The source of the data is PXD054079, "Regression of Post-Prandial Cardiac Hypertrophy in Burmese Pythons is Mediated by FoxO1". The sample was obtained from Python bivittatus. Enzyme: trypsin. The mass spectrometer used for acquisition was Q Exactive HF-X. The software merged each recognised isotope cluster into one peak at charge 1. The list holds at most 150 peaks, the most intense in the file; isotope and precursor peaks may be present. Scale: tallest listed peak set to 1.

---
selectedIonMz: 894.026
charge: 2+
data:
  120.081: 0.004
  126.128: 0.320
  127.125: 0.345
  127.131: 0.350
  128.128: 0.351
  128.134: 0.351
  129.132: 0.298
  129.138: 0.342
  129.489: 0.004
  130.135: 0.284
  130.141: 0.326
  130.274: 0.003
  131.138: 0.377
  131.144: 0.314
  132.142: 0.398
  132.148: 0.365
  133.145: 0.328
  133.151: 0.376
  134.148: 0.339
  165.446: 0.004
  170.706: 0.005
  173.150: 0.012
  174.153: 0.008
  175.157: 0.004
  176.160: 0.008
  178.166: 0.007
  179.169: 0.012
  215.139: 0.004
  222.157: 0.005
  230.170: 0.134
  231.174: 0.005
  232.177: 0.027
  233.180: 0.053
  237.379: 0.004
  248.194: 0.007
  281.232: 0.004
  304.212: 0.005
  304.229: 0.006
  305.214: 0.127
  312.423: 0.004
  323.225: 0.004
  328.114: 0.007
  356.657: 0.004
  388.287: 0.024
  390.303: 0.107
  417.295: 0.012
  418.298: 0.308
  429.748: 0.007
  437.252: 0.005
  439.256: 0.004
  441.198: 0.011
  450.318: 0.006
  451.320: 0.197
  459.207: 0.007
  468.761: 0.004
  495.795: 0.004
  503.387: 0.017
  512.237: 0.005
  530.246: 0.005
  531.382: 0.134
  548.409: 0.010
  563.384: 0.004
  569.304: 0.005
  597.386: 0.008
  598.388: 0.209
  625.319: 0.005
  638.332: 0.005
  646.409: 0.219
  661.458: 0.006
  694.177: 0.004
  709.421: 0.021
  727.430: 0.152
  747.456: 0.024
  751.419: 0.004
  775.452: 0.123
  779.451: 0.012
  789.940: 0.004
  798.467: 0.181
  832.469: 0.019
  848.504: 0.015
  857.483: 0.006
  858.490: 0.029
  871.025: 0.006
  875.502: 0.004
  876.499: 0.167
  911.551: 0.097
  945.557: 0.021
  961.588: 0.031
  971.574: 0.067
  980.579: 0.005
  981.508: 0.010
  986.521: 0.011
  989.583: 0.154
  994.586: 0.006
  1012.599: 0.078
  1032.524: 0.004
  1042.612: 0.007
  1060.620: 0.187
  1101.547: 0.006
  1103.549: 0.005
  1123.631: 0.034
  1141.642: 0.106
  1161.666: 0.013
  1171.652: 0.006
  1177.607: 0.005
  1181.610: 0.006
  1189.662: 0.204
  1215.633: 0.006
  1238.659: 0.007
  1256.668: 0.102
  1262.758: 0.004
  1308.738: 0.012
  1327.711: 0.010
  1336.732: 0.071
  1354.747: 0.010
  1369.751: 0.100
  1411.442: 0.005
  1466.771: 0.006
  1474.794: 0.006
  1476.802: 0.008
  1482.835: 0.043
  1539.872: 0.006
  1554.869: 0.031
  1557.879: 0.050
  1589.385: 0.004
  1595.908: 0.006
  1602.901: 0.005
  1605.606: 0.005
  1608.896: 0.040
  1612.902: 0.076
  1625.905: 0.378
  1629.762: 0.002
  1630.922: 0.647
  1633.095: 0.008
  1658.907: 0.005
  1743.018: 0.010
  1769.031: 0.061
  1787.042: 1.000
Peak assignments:
451.320: y1 +K(tmtpro)
598.388: y2 +F
727.430: y3 +E
798.467: y4 +A
911.551: y5 +L
1012.599: y6 +T
1141.642: y7 +E
1256.668: y8 +D
1369.751: y9 +I
418.298: b1 +(tmtpro)-L
531.382: b2 +I
646.409: b3 +D
775.452: b4 +E
876.499: b5 +T
989.583: b6 +L
1060.620: b7 +A
1189.662: b8 +E
1336.732: b9 +F
709.421: y3-H2O
994.586: y6-H2O
1123.631: y7-H2O
1238.659: y8-H2O
858.490: b5-H2O
971.574: b6-H2O
1042.612: b7-H2O
1171.652: b8-H2O
390.303: a1
503.387: a2
747.456: a4
848.504: a5
961.588: a6
1161.666: a8
1308.738: a9
1787.042: parent
215.139: int(TL)
459.207: int(IDET)
120.081: immonium F
305.214: cleaved tag
126.128: reporter ion
127.125: reporter ion
127.131: reporter ion
128.128: reporter ion
128.134: reporter ion
129.132: reporter ion
129.138: reporter ion
130.135: reporter ion
130.141: reporter ion
131.138: reporter ion
131.144: reporter ion
132.142: reporter ion
132.148: reporter ion
133.145: reporter ion
133.151: reporter ion
134.148: reporter ion
Top hit: (tmtpro)-LIDETLAEFK(tmtpro) (0.99)
Monoisotopic mass: 1786.0373 Da | Cleavages seen: 9 of 9 | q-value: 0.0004 | From protein: hexokinase (HK1, A0A9F2KVR1) | Position in protein: 469-478 | Species: Python bivittatus | Measured neutral mass: 1786.037 Da | Order taken from the database: none